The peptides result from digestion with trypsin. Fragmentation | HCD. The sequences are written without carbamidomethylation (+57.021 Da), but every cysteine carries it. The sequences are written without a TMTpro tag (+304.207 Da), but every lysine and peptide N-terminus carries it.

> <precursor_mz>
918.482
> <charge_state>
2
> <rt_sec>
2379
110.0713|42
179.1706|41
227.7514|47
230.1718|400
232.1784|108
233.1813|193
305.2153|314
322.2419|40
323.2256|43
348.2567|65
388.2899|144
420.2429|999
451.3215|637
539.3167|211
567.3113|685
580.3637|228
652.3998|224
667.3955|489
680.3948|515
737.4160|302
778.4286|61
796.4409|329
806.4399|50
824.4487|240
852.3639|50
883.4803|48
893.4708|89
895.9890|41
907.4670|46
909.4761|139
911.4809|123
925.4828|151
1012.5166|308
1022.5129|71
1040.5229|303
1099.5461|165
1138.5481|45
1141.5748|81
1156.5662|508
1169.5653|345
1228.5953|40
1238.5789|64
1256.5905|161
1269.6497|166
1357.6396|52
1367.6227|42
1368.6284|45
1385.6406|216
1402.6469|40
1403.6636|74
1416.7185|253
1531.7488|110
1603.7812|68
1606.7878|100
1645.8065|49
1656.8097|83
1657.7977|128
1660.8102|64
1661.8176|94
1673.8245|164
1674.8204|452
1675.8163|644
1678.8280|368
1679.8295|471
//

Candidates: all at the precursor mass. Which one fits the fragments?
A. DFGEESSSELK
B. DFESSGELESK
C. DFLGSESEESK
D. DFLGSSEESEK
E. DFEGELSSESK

Option D, DFLGSSEESEK. b and y ions matched to peaks: 6 for A, 8 for B, 17 for C, 20 for D and 8 for E.

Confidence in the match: 0.99
Annotation: y1 451.3215, y2 580.3637, y3 667.3955, y4 796.4409, y5 925.4828, y6 1012.5166, y7 1099.5461, y8 1156.5662, y9 1269.6497, y10 1416.7185, b1 420.2429, b2 567.3113, b3 680.3948, b4 737.4160, b5 824.4487, b6 911.4809, b7 1040.5229, b8 1169.5653, b9 1256.5905, b10 1385.6406, y4-18 778.4286, y5-18 907.4670, y8-18 1138.5481, b5-18 806.4399, b6-18 893.4708, b7-18 1022.5129, b9-18 1238.5789, b10-18 1367.6227, a2 539.3167, a3 652.3998, a6 883.4803, a8 1141.5748, a9 1228.5953, a10 1357.6396, precursor-18^2 909.4761, intact tag 305.2153, b10-18+i 1368.6284